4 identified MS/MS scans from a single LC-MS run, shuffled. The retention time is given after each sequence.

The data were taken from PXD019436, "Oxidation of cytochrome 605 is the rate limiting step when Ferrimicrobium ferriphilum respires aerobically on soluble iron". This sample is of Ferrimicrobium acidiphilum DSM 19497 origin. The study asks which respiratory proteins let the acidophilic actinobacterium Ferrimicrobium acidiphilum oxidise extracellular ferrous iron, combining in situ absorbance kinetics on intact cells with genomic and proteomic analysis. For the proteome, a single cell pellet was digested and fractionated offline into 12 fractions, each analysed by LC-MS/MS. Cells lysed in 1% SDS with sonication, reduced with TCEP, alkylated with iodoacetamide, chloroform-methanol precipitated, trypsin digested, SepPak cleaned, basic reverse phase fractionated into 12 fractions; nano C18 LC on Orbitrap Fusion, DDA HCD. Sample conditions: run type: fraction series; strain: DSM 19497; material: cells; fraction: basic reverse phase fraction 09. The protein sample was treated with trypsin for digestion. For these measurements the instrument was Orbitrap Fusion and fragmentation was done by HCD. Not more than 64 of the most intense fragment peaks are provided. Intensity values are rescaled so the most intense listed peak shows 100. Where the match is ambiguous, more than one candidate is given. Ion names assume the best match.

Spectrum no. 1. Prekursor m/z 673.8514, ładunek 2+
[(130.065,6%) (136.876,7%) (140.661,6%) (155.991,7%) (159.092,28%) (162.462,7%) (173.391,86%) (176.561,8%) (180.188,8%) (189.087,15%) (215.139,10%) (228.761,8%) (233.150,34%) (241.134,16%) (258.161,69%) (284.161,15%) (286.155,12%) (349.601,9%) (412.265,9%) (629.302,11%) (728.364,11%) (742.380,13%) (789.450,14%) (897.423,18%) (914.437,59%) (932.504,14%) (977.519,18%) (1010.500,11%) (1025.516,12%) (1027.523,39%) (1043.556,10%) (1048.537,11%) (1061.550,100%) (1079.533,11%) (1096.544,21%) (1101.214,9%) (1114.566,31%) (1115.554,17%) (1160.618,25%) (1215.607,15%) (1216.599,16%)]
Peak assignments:
y(2): 233.150
y(8): 932.504
y(9): 1061.550
y(10): 1160.618
b(2): 286.155
b(7): 914.437
b(8): 1027.523
b(10): 1215.607
y(2)-H2O: 215.139
b(8)-NH3: 1010.500
b(9)-H2O: 1096.544
a(2): 258.161
internal ST: 189.087
imm(W): 159.092
Possible identities:
  WVEDRLDLSTL: secure
Recorded at 37.8 min

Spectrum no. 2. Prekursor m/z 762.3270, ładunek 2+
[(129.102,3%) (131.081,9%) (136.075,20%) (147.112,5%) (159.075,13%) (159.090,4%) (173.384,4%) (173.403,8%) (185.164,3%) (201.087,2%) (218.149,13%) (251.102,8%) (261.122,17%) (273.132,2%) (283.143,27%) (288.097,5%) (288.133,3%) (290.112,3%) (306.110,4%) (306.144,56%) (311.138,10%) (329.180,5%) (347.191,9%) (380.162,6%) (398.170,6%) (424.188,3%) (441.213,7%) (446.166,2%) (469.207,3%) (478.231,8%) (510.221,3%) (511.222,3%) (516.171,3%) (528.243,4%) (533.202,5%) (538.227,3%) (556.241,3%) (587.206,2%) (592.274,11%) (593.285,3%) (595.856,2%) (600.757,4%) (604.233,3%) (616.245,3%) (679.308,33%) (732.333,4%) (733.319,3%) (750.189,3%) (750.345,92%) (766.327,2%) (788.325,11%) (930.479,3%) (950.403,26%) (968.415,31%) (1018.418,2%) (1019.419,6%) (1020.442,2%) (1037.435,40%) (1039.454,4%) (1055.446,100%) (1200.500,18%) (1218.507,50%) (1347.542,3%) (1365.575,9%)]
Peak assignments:
y(1): 147.112
y(2): 218.149
y(3): 347.191
y(4): 478.231
y(5): 592.274
y(6): 679.308
y(7): 750.345
y(8): 968.415
y(9): 1055.446
y(10): 1218.507
y(11): 1365.575
b(2): 159.075
b(3): 306.144
b(4): 469.207
b(5): 556.241
y(1)-H2O: 129.102
y(3)-H2O: 329.180
y(7)-H2O: 732.333
y(7)-NH3: 733.319
y(8)-H2O: 950.403
y(9)-H2O: 1037.435
y(10)-H2O: 1200.500
y(10)-H2O++: 600.757
b(3)-H2O: 288.133
b(5)-H2O: 538.227
a(2): 131.081
a(4): 441.213
a(5): 528.243
internal EA: 201.087
internal YS: 251.102
internal FY-CO: 283.143
internal SW[Dioxidation]-H2O: 288.097
internal W[Dioxidation]A: 290.112
internal SW[Dioxidation]: 306.110
internal FY: 311.138
internal FYS-H2O: 380.162
internal FYS: 398.170
internal NMEA: 446.166
imm(Y): 136.075
imm(W): 159.090
Possible identities:
  SAFYSW[Dioxidation]ASNMEAK: probable
Recorded at 29.3 min

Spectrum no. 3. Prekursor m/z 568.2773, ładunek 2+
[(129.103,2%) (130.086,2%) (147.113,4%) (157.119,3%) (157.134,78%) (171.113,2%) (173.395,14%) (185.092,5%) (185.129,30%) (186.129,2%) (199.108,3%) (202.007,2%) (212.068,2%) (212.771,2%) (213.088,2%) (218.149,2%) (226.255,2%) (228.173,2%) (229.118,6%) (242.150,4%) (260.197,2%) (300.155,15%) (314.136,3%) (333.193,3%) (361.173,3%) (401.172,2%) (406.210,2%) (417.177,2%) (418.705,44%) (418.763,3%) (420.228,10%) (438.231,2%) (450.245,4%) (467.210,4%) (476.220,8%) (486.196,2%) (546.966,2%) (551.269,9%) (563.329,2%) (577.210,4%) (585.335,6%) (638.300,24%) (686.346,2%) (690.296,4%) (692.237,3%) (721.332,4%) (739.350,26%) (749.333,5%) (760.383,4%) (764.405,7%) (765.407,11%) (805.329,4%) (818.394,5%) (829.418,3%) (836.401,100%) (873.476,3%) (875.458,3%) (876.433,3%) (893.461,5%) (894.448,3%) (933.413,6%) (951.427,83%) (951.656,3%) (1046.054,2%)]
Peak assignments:
y(1): 147.113
y(2): 260.197
y(3): 420.228
y(4): 551.269
y(5): 638.300
y(6): 739.350
y(7): 836.401
y(7)++: 418.705
y(8): 951.427
y(8)++: 476.220
b(2): 185.129
b(3): 300.155
y(1)-H2O: 129.103
y(1)-NH3: 130.086
y(6)-H2O: 721.332
y(6)-H2O++: 361.173
y(7)-H2O: 818.394
y(8)-H2O: 933.413
y(8)-H2O++: 467.210
a(2): 157.134
internal PT-CO: 171.113
internal DP-CO: 185.092
internal PT: 199.108
internal DP: 213.088
internal ID: 229.118
internal DPT: 314.136
internal PTSM: 417.177
internal PTSMC[Carbamidomethyl]: 577.210
internal PTSMC[Carbamidomethyl]L: 690.296
Possible identities:
  AIDPTSMC[Carbamidomethyl]LK: secure
Recorded at 27.7 min

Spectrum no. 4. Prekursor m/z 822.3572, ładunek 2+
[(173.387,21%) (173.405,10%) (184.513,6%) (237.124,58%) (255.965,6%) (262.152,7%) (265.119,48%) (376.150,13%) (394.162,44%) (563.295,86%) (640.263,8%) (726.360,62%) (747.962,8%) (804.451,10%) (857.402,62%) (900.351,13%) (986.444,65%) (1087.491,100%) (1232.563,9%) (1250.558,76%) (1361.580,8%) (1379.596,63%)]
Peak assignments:
y(2): 262.152
y(5): 563.295
y(6): 726.360
y(7): 857.402
y(8): 986.444
y(9): 1087.491
y(10): 1250.558
y(11): 1379.596
b(2): 265.119
b(3): 394.162
y(11)-H2O: 1361.580
b(3)-H2O: 376.150
b(5)-H2O: 640.263
b(7)-H2O: 900.351
a(2): 237.124
Possible identities:
  TYEYTEMYPGFSR: secure
Recorded at 33.0 min